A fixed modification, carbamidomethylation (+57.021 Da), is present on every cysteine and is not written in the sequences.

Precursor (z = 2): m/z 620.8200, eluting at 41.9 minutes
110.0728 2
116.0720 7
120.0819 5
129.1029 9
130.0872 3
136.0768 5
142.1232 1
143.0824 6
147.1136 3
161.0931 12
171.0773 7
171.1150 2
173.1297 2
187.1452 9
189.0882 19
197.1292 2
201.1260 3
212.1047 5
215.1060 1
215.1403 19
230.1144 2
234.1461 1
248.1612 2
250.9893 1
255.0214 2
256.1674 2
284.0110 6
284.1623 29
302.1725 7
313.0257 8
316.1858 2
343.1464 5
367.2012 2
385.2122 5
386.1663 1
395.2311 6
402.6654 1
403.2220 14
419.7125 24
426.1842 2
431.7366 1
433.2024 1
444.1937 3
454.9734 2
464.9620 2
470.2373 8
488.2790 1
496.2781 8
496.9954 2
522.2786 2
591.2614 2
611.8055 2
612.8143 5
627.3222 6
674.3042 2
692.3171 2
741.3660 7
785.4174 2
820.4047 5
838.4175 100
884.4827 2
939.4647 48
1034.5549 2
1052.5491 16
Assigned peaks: 147.1136 -> y1+, 248.1612 -> y2+, 395.2311 -> y3+, 496.2781 -> y4+, 627.3222 -> y5+, 741.3660 -> y6+, 838.4175 -> y7+, 419.7125 -> y7++, 939.4647 -> y8+, 470.2373 -> y8++, 1052.5491 -> y9+, 189.0882 -> b2+, 302.1725 -> b3+, 403.2220 -> b4+, 129.1029 -> y1-H2O+, 130.0872 -> y1-NH3+, 820.4047 -> y7-H2O+, 171.0773 -> b2-H2O+, 284.1623 -> b3-H2O+, 385.2122 -> b4-H2O+, 161.0931 -> a2+, 187.1452 -> TI-CO internal, 197.1292 -> TI-H2O internal, 212.1047 -> PN internal, 215.1403 -> TI internal, 316.1858 -> TIT internal, 343.1464 -> PNM internal, 444.1937 -> TPNM internal, 591.2614 -> PNMTF internal, 120.0819 -> imm F
Possible peptides:
1. STITPNMTFTK, probability 99%
Mods: none
Formula: C54H89N13O18S
Intensity explained: 82%
Backbone bonds with an ion: 9 of 10
Order not fixed by the main ion series: S1-T2

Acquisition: The biological source of the sample is Homo sapiens. The technique used to fragment the peptides was HCD.